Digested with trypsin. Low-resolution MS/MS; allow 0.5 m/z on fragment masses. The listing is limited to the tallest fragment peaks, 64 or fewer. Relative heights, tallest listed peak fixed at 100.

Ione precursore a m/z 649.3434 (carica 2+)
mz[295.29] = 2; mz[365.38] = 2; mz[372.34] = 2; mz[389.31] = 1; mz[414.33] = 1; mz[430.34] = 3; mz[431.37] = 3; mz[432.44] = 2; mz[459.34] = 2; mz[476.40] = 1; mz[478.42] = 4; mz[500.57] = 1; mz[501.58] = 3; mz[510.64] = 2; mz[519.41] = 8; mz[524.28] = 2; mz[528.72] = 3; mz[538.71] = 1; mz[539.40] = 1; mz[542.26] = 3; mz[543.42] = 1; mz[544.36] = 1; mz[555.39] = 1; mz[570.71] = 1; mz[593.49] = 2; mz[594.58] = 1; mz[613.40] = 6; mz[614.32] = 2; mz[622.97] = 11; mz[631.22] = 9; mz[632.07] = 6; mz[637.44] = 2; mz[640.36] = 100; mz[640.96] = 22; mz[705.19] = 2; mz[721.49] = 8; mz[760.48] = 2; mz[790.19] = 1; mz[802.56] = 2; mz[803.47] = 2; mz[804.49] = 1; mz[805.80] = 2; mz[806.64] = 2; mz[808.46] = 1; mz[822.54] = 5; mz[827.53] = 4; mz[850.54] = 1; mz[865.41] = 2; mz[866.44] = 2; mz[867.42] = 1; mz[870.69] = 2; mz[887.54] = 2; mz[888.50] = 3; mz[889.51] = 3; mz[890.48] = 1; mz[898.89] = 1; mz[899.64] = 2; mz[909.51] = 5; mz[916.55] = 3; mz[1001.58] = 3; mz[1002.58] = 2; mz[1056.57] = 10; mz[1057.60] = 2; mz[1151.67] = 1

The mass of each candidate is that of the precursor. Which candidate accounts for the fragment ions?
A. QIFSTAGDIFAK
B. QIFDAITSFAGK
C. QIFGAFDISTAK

The answer is QIFSTAGDIFAK, option A.

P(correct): 99%
Explained peaks: y3 365.38; y4 478.42; precursor-H2O++ 640.36; y7 721.49; y8 822.54; y9 909.51; b9-NH3 916.55; y10 1056.57; y10 M+1 1057.60